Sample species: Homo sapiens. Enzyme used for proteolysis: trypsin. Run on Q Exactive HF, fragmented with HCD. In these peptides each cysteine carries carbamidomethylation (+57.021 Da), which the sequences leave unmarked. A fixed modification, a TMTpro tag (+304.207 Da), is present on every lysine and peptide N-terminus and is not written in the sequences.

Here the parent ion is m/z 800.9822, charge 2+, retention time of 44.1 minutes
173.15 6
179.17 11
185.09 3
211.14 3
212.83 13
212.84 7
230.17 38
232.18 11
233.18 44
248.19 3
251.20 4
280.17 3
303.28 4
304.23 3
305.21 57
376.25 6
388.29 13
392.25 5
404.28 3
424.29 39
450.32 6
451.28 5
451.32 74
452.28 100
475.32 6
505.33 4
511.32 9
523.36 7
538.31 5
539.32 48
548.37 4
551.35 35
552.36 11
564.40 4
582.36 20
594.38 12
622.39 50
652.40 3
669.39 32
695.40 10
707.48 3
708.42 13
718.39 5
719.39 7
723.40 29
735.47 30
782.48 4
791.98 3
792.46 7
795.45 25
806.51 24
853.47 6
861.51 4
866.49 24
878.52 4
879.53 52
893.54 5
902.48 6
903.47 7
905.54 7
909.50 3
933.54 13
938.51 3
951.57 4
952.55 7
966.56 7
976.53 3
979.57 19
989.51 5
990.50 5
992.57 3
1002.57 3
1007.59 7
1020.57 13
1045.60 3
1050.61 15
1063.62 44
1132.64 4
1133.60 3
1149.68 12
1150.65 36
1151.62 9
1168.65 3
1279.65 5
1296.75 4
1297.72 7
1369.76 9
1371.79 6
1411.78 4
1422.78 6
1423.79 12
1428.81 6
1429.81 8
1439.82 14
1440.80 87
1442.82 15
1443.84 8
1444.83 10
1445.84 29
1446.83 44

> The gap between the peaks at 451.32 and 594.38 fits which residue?
Spacing 143.06 -> glutamate (E) with methylation, residue mass 143.06.

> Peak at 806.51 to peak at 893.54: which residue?
The two peaks differ by 87.03; this matches serine (S), residue mass 87.03.

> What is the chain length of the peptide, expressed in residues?
It contains 9 residues.

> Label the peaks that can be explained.
452.28 is b1 | 451.32 is y1 | 305.21 is whole tag | 622.39 is b3 | 424.29 is a1 | 1150.65 is b8 | 551.35 is b2 | 735.47 is b4 | 795.45 is y4 | 866.49 is y5 | 806.51 is b5 | 979.57 is y6 | 1050.61 is y7 | 708.42 is y3 | 594.38 is y2 | 1149.68 is y8 | 792.46 is prec-NH3 2+ | 523.36 is a2 | 1007.59 is b7 | 893.54 is b6 | 1132.64 is b8-H2O | 707.48 is a4 | 791.98 is prec-H2O 2+

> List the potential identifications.
FVALASNE[Methyl]K, probability 0.90

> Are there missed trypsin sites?
Missed cleavages: none.